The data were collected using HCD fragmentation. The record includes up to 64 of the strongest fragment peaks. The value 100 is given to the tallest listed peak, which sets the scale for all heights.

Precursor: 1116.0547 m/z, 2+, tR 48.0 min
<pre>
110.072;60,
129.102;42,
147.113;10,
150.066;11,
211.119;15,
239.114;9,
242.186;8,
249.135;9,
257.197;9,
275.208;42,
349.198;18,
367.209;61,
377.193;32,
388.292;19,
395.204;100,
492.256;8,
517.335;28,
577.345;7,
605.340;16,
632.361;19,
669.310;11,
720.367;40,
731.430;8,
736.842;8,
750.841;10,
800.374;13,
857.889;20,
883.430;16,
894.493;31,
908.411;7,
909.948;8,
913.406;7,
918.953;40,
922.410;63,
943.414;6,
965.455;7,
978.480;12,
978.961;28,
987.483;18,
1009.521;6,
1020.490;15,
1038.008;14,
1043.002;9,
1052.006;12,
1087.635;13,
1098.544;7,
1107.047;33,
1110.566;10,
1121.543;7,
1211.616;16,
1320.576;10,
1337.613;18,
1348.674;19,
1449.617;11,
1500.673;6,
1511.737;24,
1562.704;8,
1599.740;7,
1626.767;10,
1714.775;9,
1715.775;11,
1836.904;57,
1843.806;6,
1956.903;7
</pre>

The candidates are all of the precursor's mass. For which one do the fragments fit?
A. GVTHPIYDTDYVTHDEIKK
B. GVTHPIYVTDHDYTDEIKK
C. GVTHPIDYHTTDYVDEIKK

(C)
Matched b and y ions stand at 24 for A, 22 for B and 37 for C.

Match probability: 0.99
Matched peaks: 110.07 is imm(H), 129.10 is a2, 147.11 is y1, 211.12 is internal TH-CO, 239.11 is internal TH, 242.19 is internal IK, 257.20 is y2-H2O, 275.21 is y2, 367.21 is a4, 377.19 is b4-H2O, 388.29 is y3, 395.20 is b4, 492.26 is b5, 517.34 is y4, 577.35 is a6, 605.34 is b6, 632.36 is y5, 669.31 is b12++, 720.37 is b7, 731.43 is y6, 750.84 is b13++, 800.37 is b14++, 857.89 is b15++, 883.43 is b8, 894.49 is y7, 909.95 is y15-H2O++, 913.41 is b16-H2O++, 918.95 is y15++, 922.41 is b16++, 978.48 is y16-H2O++, 978.96 is b17++, 987.48 is y16++, 1009.52 is y8, 1020.49 is b9, 1038.01 is y17++, 1043.00 is b18++, 1107.05 is prec-H2O++, 1110.57 is y9, 1121.54 is b10, 1211.62 is y10, 1337.61 is b12, 1348.67 is y11, 1500.67 is b13, 1511.74 is y12, 1599.74 is b14, 1626.77 is y13, 1714.78 is b15, 1715.78 is b15 isotope, 1836.90 is y15, 1843.81 is b16, 1956.90 is b17